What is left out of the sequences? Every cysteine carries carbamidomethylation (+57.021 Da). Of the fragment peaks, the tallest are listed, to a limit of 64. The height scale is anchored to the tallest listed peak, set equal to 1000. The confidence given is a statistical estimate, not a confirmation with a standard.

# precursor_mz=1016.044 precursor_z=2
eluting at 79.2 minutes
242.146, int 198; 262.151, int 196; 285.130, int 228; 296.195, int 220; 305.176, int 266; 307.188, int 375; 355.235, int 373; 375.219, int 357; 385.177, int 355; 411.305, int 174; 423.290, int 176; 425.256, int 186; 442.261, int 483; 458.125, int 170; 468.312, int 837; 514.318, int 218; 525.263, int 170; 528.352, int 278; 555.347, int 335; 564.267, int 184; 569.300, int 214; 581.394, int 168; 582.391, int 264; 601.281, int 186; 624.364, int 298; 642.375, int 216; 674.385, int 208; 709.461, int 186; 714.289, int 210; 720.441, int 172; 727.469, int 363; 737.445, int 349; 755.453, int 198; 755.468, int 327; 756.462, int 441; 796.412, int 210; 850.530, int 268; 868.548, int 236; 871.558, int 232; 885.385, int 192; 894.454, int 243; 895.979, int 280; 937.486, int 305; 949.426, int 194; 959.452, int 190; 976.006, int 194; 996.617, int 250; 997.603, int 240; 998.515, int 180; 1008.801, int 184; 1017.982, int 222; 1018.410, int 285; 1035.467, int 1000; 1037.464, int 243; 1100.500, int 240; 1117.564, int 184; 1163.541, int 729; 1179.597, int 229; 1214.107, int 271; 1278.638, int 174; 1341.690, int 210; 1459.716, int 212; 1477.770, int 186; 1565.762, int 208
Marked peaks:
y9	1035.47
y10	1163.54
b3	242.15
b4	355.24
b5	468.31
b6	555.35
b7	642.38
b8	755.47
b9	868.55
b10	996.62
y13-NH3	1459.72
b7-H2O	624.36
b8-H2O	737.45
b9-H2O	850.53
b13-NH3	1341.69
a8	727.47
int(SLLQ)	442.26
Best candidate: GAIILSSLLQSCDLEVANK, high
Modifications: only the fixed ones
Source protein: Pumilio homolog 3 (PUM3, Q15397)
Protein positions: 599-617
Taxon: Homo sapiens
Order not fixed by the main ion series: G1-I3, S11-K19

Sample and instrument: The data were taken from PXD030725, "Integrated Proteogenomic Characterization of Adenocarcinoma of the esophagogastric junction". The sample was sourced from Homo sapiens. Sample details: material: esophagogastric junction tissue. Proteins were subjected to digestion with trypsin. Spectrometer: autoflex.